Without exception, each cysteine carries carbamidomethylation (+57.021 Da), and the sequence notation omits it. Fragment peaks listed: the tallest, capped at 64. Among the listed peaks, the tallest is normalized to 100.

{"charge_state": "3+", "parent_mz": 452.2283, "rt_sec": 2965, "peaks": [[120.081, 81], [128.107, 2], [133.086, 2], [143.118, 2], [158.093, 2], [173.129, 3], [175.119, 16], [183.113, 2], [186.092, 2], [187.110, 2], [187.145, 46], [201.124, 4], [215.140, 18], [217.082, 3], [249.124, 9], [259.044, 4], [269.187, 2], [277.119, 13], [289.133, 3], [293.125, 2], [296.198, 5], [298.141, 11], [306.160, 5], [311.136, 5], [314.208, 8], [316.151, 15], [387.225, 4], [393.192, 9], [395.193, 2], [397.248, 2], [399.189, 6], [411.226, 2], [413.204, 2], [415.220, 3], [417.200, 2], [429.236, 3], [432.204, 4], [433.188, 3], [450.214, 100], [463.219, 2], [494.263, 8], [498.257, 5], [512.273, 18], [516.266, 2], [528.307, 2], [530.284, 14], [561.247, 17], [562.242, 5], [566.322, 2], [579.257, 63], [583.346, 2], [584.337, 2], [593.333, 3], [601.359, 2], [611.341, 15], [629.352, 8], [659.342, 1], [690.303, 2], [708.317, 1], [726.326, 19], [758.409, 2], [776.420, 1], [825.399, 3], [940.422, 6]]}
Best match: TIVTDVFQ(deam)GSMR, probability 99%
Mods: deamidation on Q8 | Theoretical neutral mass: 1353.6599 Da | Precursor mass error: +2.4 ppm | Species: Homo sapiens | Order taken from the database: T1-I2
Fragment annotation: [(120.08, "Imm-F"), (158.09, "y_1-NH3"), (173.13, "internal VT-CO"), (175.12, "y_1"), (183.11, "internal VT-H2O"), (187.15, "a_2"), (201.12, "internal VT"), (215.14, "b_2"), (217.08, "internal TD"), (249.12, "internal FQ(deam)-CO"), (277.12, "internal FQ(deam)"), (289.13, "y_2-NH3"), (296.20, "b_3-H2O"), (298.14, "internal VTD-H2O"), (306.16, "y_2"), (314.21, "b_3"), (316.15, "internal VTD"), (393.19, "y_3"), (397.25, "b_4-H2O"), (413.20, "y_7++"), (415.22, "internal VTDV"), (429.24, "internal IVTD"), (432.20, "y_4-H2O"), (433.19, "y_4-NH3"), (450.21, "y_4"), (463.22, "internal TDVF"), (512.27, "b_5-H2O"), (530.28, "b_5"), (561.25, "y_5-H2O"), (579.26, "y_5"), (601.36, "a_6"), (611.34, "b_6-H2O"), (629.35, "b_6"), (708.32, "y_6-H2O"), (726.33, "y_6"), (758.41, "b_7-H2O"), (776.42, "b_7"), (825.40, "y_7"), (940.42, "y_8")]

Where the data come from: The biological source of the sample is Homo sapiens. Cleaved with trypsin. Fragmented by HCD.